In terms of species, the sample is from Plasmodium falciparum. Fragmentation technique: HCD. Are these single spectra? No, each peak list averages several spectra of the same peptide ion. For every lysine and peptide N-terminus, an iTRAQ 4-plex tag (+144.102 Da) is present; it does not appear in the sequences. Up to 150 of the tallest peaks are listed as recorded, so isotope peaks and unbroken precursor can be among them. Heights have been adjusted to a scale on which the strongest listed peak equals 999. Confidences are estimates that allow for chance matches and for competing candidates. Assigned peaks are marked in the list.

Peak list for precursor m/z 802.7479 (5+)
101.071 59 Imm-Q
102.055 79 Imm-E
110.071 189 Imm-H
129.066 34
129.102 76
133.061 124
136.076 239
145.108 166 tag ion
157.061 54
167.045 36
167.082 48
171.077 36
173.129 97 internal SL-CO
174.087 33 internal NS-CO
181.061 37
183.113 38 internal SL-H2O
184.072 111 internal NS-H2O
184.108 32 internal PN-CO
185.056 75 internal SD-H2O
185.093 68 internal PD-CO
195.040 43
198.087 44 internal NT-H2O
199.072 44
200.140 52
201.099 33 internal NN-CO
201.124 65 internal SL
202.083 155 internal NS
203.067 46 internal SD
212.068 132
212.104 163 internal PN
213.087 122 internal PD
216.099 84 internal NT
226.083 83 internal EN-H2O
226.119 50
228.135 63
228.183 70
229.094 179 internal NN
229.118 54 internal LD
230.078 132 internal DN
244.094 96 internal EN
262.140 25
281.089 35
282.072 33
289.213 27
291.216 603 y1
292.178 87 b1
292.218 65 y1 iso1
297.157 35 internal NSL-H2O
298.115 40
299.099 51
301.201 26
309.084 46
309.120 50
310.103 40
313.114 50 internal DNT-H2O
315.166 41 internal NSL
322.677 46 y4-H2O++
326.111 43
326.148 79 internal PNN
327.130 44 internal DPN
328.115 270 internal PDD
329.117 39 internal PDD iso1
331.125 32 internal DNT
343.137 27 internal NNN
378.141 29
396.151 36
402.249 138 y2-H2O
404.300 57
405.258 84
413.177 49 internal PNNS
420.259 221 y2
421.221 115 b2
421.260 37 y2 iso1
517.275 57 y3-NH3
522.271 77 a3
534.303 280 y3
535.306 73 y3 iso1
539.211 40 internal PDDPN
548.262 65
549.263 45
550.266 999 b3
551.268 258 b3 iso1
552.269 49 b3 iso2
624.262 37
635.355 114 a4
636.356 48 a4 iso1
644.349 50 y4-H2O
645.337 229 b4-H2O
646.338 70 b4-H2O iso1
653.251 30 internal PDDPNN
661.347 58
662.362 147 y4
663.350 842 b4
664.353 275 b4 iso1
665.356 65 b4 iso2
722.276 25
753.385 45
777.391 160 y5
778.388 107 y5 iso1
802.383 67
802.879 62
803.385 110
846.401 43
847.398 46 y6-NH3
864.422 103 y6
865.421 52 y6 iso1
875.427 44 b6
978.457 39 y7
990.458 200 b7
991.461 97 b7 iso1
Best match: FEEIPDDPNNSLDNTENSEHM[Oxidation]NTNNNSDQNEK
P(correct): 0.90
Runners-up: none
Modified residues: oxidation on M21 | Molecular formula: C155[13C]6H245N47[15N]2O69S | Intensity explained: 79% | Bonds covered: 13 of 31 | Residues the ladder does not order: P5-D6, P8-N25